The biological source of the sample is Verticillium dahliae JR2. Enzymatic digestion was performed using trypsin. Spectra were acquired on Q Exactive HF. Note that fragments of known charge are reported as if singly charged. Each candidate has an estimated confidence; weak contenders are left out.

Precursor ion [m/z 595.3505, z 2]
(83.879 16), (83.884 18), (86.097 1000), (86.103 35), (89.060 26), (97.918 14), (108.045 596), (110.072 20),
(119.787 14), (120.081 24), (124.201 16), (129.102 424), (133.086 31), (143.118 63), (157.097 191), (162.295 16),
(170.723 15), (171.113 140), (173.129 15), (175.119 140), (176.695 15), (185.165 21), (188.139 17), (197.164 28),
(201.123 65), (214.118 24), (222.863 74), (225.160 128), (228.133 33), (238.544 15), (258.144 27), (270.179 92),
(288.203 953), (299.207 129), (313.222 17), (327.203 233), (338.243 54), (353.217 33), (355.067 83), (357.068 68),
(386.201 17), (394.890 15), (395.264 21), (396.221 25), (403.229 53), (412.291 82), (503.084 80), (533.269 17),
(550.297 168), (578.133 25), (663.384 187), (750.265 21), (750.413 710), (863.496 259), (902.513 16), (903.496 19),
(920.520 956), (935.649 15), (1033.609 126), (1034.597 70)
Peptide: GVIGLSLFDLR (prob. 99%)
Molecular formula: C55H92N14O15 | Theoretical neutral mass: 1188.6867 Da | Precursor mass error: -0.2 ppm | Share of listed intensity explained: 77% | Bond coverage: 9 of 10 | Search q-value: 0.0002 | Protein match: Gfo/Idh/MocA-like oxidoreductase N-terminal domain-containing protein (BJF96_g6071, A0A2J8C1F0) | Measured neutral mass: 1188.686 Da
Peak assignments:
* 86.097 = imm(L/I)
* 120.081 = imm(F)
* 129.102 = a2
* 143.118 = int IG-CO
* 157.097 = b2
* 171.113 = int IG
* 173.129 = int LS-CO
* 175.119 = y1
* 201.123 = int LS
* 258.144 = int GLS
* 270.179 = b3
* 288.203 = y2
* 299.207 = a4
* 327.203 = b4
* 386.201 = y3-NH3
* 403.229 = y3
* 533.269 = y4-NH3
* 550.297 = y4
* 663.384 = y5
* 750.413 = y6
* 863.496 = y7
* 903.496 = y8-NH3
* 920.520 = y8
* 1033.609 = y9